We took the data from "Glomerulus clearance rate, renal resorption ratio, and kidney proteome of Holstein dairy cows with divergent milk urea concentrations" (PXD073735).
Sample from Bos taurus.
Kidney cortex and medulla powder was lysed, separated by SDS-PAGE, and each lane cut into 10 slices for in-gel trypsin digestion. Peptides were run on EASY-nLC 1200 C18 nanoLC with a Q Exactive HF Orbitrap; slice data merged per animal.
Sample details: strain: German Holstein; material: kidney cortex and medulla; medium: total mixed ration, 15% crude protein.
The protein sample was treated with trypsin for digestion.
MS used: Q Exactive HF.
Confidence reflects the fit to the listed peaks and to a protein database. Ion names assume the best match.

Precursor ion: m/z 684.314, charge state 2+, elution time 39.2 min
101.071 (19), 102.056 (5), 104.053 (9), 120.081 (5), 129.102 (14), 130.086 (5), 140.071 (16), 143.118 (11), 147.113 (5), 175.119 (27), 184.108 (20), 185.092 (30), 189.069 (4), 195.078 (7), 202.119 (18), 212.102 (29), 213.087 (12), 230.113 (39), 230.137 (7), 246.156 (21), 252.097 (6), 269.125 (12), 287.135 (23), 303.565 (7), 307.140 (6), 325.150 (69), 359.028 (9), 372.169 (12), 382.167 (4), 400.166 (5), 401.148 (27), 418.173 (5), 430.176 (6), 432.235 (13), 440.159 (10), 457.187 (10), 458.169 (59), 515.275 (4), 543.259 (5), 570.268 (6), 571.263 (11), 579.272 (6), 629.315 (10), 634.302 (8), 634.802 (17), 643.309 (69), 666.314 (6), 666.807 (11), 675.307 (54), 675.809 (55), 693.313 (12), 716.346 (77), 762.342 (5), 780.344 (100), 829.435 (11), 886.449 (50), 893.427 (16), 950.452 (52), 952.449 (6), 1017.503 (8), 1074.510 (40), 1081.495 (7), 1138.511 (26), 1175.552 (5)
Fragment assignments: 101.07 a1, 104.05 M immonium, 175.12 y1, 189.07 GM internal, 202.12 a2, 212.10 b2-H2O, 213.09 b2-NH3, 230.11 b2, 246.16 y2, 269.13 b3-H2O, 287.14 b3, 382.17 y6-NH3++, 400.17 b4-H2O, 401.15 b4-NH3, 418.17 b4, 432.24 y3, 457.19 b5-H2O, 458.17 b5-NH3, 515.28 y4-CH4SO, 570.27 b6-H2O, 579.27 y4, 629.32 y5-CH4SO, 675.31 b7, 693.31 y5, 716.35 y6-CH4SO, 762.34 y6-H2O, 780.34 y6, 829.44 y7-CH4SO, 886.45 y8-CH4SO, 893.43 y7, 950.45 y8, 1074.51 y10-CH4SO, 1081.50 y9, 1138.51 y10
Assignment: QTGMGISNM[Oxidation]WAR (confidence 99%)
Molecular formula: C56H90N18O18S2
Intensity explained: 64%
Bond coverage: 10 of 11
Protein match: Solute carrier family 22 member 8 (SLC22A8, F1MII8)
Location: 444-455
Protein's organism: Bos taurus
Measured neutral mass: 1366.613 Da
Residues whose order the peaks leave open: Q1-T2